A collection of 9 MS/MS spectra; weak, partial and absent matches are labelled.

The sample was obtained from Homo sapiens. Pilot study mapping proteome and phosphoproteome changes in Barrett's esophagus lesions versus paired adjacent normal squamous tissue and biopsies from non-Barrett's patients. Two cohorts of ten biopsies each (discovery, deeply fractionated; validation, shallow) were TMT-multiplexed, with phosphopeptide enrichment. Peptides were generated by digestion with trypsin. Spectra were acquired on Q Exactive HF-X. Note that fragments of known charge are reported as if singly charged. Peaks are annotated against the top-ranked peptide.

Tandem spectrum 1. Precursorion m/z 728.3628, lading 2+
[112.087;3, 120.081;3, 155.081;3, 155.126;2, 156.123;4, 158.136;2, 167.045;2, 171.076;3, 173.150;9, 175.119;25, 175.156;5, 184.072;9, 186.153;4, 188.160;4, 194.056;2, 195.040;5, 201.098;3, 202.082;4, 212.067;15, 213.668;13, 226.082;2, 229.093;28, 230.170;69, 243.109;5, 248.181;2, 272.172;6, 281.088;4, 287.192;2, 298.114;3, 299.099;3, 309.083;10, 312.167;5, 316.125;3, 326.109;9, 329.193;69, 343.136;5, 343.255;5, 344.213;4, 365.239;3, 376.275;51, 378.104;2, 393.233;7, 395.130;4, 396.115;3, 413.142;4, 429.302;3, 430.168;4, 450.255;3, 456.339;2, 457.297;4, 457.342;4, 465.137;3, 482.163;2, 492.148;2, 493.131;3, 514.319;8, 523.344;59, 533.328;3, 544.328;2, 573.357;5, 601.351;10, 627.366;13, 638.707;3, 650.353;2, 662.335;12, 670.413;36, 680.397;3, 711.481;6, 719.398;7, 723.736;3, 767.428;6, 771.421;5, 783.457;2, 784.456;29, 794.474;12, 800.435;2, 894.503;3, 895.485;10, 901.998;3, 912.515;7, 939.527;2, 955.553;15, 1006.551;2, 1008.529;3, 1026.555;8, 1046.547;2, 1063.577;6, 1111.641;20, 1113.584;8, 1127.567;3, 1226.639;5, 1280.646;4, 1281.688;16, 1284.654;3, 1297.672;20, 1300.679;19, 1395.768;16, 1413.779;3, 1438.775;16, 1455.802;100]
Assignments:
  376.275 y1 +K(+229.16)
  523.344 y2 +F
  670.413 y3 +F
  784.456 y4 +N
  912.515 y5 +Q
  1026.555 y6 +N
  1113.584 y7 +S
  229.093 b2 +NN
  343.136 b3 +N
  430.168 b4 +S
  767.428 y4-NH3
  895.485 y5-NH3
  662.335 y9-H2O^2+
  212.067 b2-NH3
  326.109 b3-NH3
  413.142 b4-NH3
  201.098 a2
  298.114 int NNS-H2O
  316.125 int NNS
  120.081 immonium F
  230.170 whole tag
Peptide call: NNNSNQNFFK(+229.16) - high

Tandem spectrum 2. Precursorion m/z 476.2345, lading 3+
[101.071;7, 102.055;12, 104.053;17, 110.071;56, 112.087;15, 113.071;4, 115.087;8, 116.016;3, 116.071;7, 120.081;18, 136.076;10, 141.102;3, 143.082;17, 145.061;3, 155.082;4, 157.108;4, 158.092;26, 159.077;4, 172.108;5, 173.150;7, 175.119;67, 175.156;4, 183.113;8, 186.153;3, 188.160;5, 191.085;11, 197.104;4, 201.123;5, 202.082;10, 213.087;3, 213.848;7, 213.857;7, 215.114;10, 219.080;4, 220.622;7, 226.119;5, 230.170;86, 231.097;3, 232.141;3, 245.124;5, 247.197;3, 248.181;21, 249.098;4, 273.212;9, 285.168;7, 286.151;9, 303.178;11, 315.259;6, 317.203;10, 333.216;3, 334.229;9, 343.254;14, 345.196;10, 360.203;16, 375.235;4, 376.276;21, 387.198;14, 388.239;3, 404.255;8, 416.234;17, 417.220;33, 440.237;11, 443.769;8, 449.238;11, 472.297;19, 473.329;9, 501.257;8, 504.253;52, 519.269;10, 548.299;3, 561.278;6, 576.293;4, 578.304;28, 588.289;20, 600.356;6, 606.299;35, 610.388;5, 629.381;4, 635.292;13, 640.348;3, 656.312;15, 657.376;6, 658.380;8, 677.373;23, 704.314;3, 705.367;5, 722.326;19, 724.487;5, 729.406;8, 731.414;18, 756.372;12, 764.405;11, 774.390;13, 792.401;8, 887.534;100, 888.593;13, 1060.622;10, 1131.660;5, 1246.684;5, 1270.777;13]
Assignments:
  175.119 y1 +R
  232.141 y2 +G
  303.178 y3 +A
  360.203 y4 +G
  417.220 y5 +G
  504.253 y6 +S
  635.292 y7 +M
  722.326 y8 +S
  285.168 b3 +RGA
  519.269 b5 +FS
  606.299 b6 +S
  705.367 b7 +V
  792.401 b8 +S
  157.108 y1-H2O
  158.092 y1-NH3
  215.114 y2-NH3
  286.151 y3-NH3
  704.314 y8-H2O
  197.104 b2-NH3
  501.257 b5-H2O
  588.289 b6-H2O
  774.390 b8-H2O
  578.304 a6
  677.373 a7
  764.405 a8
  202.082 int SGG
  104.053 immonium M
  112.087 immonium R-NH3
  120.081 immonium F
Peptide call: RGAFSSVSMSGGAGR - high

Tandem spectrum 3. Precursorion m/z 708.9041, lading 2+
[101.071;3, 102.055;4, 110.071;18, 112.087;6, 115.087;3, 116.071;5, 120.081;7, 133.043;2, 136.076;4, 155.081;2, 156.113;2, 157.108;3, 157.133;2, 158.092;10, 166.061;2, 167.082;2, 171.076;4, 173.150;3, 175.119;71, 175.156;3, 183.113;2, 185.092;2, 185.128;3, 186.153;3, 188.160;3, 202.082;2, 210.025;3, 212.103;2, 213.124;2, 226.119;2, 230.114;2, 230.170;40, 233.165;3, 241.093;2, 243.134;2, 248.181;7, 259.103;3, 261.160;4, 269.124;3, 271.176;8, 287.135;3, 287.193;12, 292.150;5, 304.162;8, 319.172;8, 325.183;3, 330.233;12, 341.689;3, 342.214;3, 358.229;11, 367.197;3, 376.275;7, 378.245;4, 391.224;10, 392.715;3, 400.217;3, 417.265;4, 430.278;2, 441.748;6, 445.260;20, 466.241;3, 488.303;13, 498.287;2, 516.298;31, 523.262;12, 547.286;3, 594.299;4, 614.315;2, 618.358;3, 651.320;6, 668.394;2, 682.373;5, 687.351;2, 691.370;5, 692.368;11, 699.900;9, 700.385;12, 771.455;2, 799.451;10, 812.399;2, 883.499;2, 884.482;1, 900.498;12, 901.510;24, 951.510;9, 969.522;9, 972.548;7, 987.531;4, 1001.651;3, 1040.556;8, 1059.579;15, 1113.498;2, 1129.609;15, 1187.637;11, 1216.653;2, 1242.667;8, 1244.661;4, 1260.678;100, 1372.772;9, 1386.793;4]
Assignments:
  175.119 y1 +R
  430.278 y4 +AAL
  618.358 y6 +TS
  901.510 y9 +PSV
  972.548 y10 +A
  1059.579 y11 +S
  287.193 b1 +(+229.16)-G
  358.229 b2 +A
  445.260 b3 +S
  516.298 b4 +A
  700.385 b6 +PS
  799.451 b7 +V
  900.498 b8 +T
  987.531 b9 +S
  1129.609 b11 +AA
  157.108 y1-H2O
  158.092 y1-NH3
  271.176 y2-NH3
  342.214 y3-NH3
  883.499 y9-H2O
  884.482 y9-NH3
  498.287 b4-H2O
  682.373 b6-H2O
  969.522 b9-H2O
  1040.556 b10-H2O
  330.233 a2
  417.265 a3
  488.303 a4
  771.455 a7
  699.900 p-H2O^2+
  157.133 int AL-CO
  167.082 int PS-H2O
  185.092 int PS
  185.128 int AL
  212.103 int ASA-H2O
  230.114 int ASA
  112.087 immonium R-NH3
  230.170 whole tag
Peptide call: (+229.16)-GASAPSVTSAALR - high
Cleavage: one end was not made by the enzyme

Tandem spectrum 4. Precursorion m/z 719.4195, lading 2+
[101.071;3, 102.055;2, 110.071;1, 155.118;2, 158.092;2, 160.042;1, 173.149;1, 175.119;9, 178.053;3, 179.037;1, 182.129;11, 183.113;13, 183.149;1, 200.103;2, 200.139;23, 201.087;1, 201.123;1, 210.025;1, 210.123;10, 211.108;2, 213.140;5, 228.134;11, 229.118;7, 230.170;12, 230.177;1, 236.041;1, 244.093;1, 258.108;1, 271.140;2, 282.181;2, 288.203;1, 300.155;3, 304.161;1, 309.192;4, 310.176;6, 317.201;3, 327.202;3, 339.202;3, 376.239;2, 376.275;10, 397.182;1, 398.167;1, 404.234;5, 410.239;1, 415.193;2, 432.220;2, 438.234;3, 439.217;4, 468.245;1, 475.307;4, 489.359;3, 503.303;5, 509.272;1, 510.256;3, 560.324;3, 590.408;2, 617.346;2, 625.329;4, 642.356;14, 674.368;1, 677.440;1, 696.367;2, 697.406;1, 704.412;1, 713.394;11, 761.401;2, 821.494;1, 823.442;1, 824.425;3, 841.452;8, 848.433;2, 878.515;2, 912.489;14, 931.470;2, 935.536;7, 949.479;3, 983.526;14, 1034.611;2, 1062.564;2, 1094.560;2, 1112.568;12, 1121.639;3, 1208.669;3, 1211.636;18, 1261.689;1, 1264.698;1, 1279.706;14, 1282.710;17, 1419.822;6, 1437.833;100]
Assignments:
  376.275 y1 +K(+229.16)
  489.359 y2 +I
  590.408 y3 +T
  677.440 y4 +S
  821.494 y6 +GS
  878.515 y7 +G
  935.536 y8 +G
  1034.611 y9 +V
  1121.639 y10 +S
  317.201 b1 +(+229.16)-S
  404.234 b2 +S
  503.303 b3 +V
  560.324 b4 +G
  617.346 b5 +G
  674.368 b6 +G
  761.401 b7 +S
  848.433 b8 +S
  949.479 b9 +T
  1062.564 b10 +I
  931.470 b9-H2O
  376.239 a2
  475.307 a3
  1437.833 p
  230.170 whole tag
Peptide call: (+229.16)-SSVGGGSSTIK(+229.16) - fairly high
Cleavage: one end was not made by the enzyme

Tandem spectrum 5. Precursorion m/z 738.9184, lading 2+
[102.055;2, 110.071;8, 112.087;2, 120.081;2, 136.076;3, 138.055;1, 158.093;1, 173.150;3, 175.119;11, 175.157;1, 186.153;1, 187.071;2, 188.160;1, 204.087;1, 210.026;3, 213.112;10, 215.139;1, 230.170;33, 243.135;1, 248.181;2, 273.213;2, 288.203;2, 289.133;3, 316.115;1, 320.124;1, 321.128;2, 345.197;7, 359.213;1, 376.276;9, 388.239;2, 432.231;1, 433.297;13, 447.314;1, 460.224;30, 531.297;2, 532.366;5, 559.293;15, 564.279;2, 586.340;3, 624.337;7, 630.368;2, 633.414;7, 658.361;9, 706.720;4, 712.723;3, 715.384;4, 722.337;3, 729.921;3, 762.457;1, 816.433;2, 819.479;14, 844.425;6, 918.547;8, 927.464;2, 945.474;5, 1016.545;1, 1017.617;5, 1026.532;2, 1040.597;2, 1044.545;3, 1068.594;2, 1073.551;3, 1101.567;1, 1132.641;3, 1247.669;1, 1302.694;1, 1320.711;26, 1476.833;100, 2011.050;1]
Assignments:
  376.276 y1 +K(+229.16)
  433.297 y2 +G
  532.366 y3 +V
  633.414 y4 +T
  762.457 y5 +E
  819.479 y6 +G
  918.547 y7 +V
  1017.617 y8 +V
  1132.641 y9 +D
  345.197 b1 +(+229.16)-D
  460.224 b2 +D
  559.293 b3 +V
  658.361 b4 +V
  715.384 b5 +G
  844.425 b6 +E
  945.474 b7 +T
  1044.545 b8 +V
  1101.567 b9 +G
  927.464 b7-H2O
  1026.532 b8-H2O
  432.231 a2
  531.297 a3
  630.368 a4
  816.433 a6
  1016.545 a8
  729.921 p-H2O^2+
  1476.833 p
  102.055 immonium E
  230.170 whole tag
Peptide call: (+229.16)-DDVVGETVGK(+229.16) - high
Cleavage: one end was not made by the enzyme

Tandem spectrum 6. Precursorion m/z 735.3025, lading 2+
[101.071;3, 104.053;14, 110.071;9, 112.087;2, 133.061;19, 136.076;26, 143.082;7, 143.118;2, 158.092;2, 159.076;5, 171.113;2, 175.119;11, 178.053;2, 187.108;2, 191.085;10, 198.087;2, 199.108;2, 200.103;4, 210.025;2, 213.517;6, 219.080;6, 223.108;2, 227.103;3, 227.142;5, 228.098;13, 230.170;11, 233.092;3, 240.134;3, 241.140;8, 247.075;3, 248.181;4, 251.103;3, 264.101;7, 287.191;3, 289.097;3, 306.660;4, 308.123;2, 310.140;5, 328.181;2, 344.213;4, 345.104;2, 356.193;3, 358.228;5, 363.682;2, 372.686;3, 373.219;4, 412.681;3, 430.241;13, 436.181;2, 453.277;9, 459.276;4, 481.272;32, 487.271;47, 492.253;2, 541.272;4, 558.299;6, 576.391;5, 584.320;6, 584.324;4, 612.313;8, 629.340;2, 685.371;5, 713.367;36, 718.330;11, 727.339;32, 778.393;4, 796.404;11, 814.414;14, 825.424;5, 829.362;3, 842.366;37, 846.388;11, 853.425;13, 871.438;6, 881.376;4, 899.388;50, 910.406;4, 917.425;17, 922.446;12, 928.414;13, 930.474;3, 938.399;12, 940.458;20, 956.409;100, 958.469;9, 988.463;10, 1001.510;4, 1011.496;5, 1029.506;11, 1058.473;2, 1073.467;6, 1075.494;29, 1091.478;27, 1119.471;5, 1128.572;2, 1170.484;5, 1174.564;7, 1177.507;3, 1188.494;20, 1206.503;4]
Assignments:
  133.061 y1 +N
  264.101 y2 +M
  287.191 b1 +(+229.16)-G
  344.213 b2 +G
  481.272 b3 +H
  612.313 b4 +M
  727.339 b5 +D
  842.366 b6 +D
  899.388 b7 +G
  956.409 b8 +G
  1119.471 b9 +Y
  1206.503 b10 +S
  247.075 y2-NH3
  412.681 b6-H2O^2+
  881.376 b7-H2O
  938.399 b8-H2O
  1188.494 b10-H2O
  453.277 a3
  584.320 a4
  928.414 a8
  1091.478 a9
  191.085 int SM-CO
  219.080 int SM
  223.108 int YS-CO
  233.092 int YS-H2O
  251.103 int YS
  308.123 int GYS
  345.104 int DDGG
  104.053 immonium M
  110.071 immonium H
  136.076 immonium Y
  230.170 whole tag
Peptide call: (+229.16)-GGHMDDGGYSMN - high
Cleavage: one end was not made by the enzyme

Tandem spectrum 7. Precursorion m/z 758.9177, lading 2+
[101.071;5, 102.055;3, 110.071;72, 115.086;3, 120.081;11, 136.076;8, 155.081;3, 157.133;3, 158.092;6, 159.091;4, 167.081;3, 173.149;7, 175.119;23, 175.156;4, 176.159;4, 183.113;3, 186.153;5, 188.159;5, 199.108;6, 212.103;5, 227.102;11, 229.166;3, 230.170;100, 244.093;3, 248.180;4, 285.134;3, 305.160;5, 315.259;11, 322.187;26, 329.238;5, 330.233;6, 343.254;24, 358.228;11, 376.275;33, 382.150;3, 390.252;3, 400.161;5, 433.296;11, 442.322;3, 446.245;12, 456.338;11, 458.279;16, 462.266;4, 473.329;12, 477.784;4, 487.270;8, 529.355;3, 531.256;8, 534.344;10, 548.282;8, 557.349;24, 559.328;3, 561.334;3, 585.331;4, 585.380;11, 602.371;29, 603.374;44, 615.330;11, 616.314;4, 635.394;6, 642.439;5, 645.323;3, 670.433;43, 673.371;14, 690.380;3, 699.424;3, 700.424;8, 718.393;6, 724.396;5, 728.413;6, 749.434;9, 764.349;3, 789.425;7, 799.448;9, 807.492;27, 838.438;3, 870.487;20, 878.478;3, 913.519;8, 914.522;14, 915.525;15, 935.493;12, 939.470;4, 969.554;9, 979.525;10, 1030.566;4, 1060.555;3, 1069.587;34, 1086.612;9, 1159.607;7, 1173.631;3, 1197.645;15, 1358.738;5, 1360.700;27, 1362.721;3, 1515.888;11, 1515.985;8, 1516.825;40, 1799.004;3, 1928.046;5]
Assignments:
  175.119 y1 +R
  322.187 y2 +F
  548.282 y4 +PE
  718.393 y6 +AV
  789.425 y7 +A
  1030.566 y9 +QL
  1159.607 y10 +E
  358.228 b1 +(+229.16)-Q
  487.270 b2 +E
  615.330 b3 +Q
  728.413 b4 +L
  799.448 b5 +A
  870.487 b6 +A
  969.554 b7 +V
  158.092 y1-NH3
  305.160 y2-NH3
  531.256 y4-NH3
  330.233 a1
  1516.825 p
  101.071 immonium Q
  102.055 immonium E
  120.081 immonium F
  230.170 whole tag
Peptide call: (+229.16)-QEQLAAVPEFR - high
Cleavage: one end was not made by the enzyme

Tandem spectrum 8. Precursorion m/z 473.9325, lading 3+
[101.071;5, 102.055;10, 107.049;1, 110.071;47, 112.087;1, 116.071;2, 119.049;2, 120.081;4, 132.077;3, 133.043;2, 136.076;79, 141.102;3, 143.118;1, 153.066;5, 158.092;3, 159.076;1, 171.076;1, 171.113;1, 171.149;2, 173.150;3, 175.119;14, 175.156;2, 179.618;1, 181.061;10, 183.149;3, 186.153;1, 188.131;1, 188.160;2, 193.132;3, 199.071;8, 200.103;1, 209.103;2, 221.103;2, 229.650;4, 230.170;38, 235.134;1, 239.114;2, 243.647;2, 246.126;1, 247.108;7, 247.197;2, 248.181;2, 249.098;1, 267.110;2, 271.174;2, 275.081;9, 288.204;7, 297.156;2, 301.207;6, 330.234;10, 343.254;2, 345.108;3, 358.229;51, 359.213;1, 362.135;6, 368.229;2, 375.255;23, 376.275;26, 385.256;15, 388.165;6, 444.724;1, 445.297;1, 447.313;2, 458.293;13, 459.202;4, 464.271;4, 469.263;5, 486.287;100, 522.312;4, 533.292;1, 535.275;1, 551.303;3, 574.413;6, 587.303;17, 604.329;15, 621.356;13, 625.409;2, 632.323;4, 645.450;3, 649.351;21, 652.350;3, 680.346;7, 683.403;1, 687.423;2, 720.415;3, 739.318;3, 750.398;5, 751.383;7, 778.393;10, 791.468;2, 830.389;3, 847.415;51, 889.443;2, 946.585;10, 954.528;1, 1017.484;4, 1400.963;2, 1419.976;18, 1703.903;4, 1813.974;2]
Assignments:
  376.275 y1 +K(+229.16)
  574.413 y3 +VV
  645.450 y4 +A
  275.081 b2 +NC(+57.02)
  388.165 b3 +I
  459.202 b4 +A
  358.229 y5-NH3^2+
  101.071 immonium Q
  133.043 immonium C(cam)
  230.170 whole tag
Peptide call: NC(+57.02)IAQTSAVVK(+229.16) - medium

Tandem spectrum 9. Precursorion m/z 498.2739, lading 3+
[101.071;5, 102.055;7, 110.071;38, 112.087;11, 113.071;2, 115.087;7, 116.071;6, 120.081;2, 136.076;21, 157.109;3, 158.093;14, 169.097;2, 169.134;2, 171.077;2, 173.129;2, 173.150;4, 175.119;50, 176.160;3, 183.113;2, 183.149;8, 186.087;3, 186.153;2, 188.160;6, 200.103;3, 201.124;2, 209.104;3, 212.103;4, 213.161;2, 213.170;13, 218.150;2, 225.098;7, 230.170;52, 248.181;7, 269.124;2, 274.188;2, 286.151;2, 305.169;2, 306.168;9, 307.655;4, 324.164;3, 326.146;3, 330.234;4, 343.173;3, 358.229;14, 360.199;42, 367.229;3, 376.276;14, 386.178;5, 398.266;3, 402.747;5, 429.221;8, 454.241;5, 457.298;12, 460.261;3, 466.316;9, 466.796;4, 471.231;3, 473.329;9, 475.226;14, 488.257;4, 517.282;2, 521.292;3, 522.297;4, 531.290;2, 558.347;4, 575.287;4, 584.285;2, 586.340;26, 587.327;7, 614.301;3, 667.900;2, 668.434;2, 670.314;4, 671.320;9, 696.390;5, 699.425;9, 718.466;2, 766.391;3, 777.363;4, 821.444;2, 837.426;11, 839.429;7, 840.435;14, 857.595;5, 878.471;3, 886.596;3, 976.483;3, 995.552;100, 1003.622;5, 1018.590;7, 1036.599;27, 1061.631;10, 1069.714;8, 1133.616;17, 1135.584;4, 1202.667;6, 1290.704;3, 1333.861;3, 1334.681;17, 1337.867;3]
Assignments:
  175.119 y1 +R
  360.199 y3 +GQ
  475.226 y4 +N(+0.98)
  454.241 y7^2+ +LYR
  1135.584 y9 +VE
  358.229 b1 +(+229.16)-Q
  457.298 b2 +V
  586.340 b3 +E
  699.425 b4 +L
  1018.590 b6 +YR
  1133.616 b7 +N(+0.98)
  157.109 y1-H2O
  158.093 y1-NH3
  286.151 y2-NH3
  343.173 y3-NH3
  614.301 y5-NH3
  307.655 y5-NH3^2+
  777.363 y6-NH3
  330.234 a1
  558.347 a3
  101.071 immonium Q
  102.055 immonium E
  112.087 immonium R-NH3
  136.076 immonium Y
  230.170 whole tag
Peptide call: (+229.16)-QVELYRN(+0.98)GQR - high